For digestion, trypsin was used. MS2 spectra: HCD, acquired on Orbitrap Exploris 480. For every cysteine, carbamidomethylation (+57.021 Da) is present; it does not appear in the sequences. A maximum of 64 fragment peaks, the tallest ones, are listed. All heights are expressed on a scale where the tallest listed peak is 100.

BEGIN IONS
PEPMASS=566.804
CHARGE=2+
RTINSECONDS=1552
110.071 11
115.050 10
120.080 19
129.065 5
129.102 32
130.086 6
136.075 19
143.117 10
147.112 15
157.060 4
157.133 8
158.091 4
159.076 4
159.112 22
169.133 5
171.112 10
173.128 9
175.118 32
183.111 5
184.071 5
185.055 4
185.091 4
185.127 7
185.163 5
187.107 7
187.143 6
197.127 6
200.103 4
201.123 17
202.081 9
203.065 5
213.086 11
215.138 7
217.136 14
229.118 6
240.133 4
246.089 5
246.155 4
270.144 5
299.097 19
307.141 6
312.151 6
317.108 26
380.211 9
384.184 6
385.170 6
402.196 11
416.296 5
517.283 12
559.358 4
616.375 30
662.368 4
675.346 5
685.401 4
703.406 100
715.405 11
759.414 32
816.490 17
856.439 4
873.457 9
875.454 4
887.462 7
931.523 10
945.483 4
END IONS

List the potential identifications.
GGSDISGSILAR (99%)

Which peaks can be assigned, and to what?
b2 (115.050); y1-NH3 (158.091); y1 (175.118); b3-H2O (184.071); b3 (202.081); y2 (246.155); b4-H2O (299.097); b4 (317.108); y5 (559.358); y6 (616.375); y7-H2O (685.401); y7 (703.406); y8 (816.490); y9 (931.523)

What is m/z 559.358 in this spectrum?
m/z 559.358 = y5; the last 5 residues (SILAR), charge 1+.

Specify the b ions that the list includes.
b2, b3 and b4.

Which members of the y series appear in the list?
y1, y2, y5, y6, y7, y8 and y9.